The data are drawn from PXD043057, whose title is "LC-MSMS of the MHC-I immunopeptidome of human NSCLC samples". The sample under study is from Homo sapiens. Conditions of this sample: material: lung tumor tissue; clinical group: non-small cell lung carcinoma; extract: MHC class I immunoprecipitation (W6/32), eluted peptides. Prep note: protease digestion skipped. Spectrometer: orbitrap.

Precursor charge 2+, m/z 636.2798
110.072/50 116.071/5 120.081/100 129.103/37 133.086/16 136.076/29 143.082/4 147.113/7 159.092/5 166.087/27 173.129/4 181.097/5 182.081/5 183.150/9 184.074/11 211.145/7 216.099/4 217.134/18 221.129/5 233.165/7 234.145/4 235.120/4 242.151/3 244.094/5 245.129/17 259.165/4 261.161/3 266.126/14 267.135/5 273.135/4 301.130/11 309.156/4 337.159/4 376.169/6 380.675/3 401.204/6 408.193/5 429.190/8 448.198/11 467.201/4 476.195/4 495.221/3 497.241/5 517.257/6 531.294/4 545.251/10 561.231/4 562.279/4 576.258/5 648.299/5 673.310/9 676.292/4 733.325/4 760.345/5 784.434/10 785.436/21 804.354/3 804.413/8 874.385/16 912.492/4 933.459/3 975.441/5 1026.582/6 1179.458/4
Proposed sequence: MPFYHQSNTF
Chance of being right: 98%
Modifications: none
Formula: C59H78N14O16S
Theoretical neutral mass: 1270.5441 Da
Organism: Homo sapiens
Order not shown by the fragments: M1-F3, S7-N8
Peaks accounted for: Imm-F 120.08, Imm-H 110.07, Imm-Y 136.08, y(1) 166.09, internal FYH 448.20, internal PFYH 545.25, internal PFYHQ 673.31, internal YHQ 429.19, b(3) 376.17, internal PFYHQS 760.35, internal FYHQ 576.26, y(2) 267.14, a(5) 648.30, internal PFY 408.19, b(5) 676.29, internal HQSN 467.20, y(6) 733.33, b(6) 804.35